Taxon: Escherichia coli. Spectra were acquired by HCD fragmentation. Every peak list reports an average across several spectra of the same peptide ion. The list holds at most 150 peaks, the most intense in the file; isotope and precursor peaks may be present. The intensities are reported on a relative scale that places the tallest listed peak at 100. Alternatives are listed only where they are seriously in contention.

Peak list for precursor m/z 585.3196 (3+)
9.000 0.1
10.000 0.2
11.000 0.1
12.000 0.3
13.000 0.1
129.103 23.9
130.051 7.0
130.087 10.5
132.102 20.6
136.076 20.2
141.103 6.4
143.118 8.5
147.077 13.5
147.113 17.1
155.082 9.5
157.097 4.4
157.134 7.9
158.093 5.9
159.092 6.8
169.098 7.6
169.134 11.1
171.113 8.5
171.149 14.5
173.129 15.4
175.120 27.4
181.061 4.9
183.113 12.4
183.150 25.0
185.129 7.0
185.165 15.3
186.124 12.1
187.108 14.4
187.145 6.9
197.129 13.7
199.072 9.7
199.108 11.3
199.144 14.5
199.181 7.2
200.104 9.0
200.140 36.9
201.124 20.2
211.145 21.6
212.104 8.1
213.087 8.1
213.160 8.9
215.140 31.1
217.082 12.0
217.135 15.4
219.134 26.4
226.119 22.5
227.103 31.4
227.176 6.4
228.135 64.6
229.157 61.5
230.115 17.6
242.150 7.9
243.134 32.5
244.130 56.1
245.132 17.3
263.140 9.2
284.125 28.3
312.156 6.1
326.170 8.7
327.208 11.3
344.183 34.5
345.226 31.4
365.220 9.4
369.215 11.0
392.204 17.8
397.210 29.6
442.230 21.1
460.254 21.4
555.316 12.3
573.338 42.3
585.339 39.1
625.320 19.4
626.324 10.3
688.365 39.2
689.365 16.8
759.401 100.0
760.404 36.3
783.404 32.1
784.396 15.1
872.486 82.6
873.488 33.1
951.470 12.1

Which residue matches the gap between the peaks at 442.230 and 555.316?
The gap amounts to 113.086; the matching residue is leucine or isoleucine (L/I) at residue mass 113.084.

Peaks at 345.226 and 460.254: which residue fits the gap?
The gap is 115.028, which matches aspartate (D), residue mass 115.027.

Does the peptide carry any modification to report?
Nope.

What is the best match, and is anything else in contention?
IEAQLNNVIADLDAVR - 99%

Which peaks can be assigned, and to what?
158.093 [y1-NH3], 175.120 [y1], 215.140 [a2], 243.134 [b2], 327.208 [int. NVI], 345.226 [y3], 442.230 [b4], 460.254 [y4], 555.316 [b5], 573.338 [y5], 688.365 [y6], 689.365 [y6 iso1], 759.401 [y7], 760.404 [y7 iso1], 783.404 [b7], 784.396 [b7 iso1], 872.486 [y8], 873.488 [y8 iso1]

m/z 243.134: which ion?
At m/z 243.134: b2, corresponding to the first 2 residues (IE), charge 1+.

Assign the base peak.
The peak at m/z 759.401 is y7: the last 7 residues (ADLDAVR), charge 1+.

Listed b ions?
b2, b4, b5 and b7.